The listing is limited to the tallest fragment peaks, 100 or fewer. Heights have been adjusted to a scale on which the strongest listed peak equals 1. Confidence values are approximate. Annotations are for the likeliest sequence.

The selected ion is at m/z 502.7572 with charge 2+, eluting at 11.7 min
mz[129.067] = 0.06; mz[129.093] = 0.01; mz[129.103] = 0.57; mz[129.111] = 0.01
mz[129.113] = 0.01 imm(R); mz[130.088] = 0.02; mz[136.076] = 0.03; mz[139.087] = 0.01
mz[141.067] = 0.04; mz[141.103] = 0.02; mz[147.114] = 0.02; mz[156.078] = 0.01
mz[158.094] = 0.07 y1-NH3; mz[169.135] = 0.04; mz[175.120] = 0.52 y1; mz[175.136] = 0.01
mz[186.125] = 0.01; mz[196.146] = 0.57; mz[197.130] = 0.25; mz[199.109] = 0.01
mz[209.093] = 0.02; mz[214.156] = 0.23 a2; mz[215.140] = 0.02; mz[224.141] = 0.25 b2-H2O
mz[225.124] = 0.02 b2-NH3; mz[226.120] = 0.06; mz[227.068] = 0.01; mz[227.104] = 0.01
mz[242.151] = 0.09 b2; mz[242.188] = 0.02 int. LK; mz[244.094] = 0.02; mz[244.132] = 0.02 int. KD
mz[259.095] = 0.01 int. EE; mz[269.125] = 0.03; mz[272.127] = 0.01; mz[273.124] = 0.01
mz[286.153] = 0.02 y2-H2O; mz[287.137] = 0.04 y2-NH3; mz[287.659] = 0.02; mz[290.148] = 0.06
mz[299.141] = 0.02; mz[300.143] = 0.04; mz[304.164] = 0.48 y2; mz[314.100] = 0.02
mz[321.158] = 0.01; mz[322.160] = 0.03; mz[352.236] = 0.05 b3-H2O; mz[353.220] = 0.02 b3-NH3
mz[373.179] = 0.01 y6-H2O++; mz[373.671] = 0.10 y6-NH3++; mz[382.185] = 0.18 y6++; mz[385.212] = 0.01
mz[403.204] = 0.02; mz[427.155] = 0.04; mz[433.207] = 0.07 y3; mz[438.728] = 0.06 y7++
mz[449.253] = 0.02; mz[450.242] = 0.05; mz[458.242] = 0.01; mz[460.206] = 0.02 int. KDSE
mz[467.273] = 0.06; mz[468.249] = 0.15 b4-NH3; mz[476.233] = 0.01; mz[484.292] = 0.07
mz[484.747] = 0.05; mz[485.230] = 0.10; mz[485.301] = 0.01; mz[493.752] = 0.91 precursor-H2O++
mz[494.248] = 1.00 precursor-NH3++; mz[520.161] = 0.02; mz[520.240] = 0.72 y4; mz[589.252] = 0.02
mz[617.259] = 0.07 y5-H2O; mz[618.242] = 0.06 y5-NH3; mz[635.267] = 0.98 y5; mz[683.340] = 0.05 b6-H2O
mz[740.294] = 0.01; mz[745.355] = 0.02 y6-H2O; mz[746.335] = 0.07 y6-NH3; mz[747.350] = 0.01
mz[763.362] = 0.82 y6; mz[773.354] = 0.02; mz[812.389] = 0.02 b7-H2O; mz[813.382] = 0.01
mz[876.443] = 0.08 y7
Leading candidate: QLKDSEER, near certain
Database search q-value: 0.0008; From protein: Glutathione synthetase (GSS, P48637); Species: Homo sapiens; Stretches of unproven order: none

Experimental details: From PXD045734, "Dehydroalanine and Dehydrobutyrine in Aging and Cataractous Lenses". Sample: Homo sapiens. Protein digestion was performed with trypsin. The instrument in this experiment was Q Exactive; ions were fragmented by HCD.